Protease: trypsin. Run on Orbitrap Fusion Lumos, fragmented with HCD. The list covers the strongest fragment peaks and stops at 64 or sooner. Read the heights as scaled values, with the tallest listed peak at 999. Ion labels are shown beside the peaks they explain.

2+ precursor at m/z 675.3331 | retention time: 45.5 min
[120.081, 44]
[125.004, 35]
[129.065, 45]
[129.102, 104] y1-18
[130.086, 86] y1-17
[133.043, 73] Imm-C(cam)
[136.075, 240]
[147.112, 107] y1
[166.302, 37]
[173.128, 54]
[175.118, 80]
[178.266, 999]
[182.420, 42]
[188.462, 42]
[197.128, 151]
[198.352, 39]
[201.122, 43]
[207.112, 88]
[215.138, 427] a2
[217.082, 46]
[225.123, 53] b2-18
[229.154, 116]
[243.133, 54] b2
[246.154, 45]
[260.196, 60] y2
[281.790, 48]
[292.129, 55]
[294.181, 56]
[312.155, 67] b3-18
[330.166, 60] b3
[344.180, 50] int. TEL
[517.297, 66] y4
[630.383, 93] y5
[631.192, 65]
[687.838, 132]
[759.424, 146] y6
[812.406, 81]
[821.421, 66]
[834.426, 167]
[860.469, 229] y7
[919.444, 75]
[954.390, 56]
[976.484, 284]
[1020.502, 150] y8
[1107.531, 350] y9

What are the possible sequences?
ELSC[Carbamidomethyl]TELQELK [99%]

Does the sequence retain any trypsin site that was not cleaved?
Count: 0.

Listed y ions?
y1, y2, y4, y5, y6, y7, y8 and y9.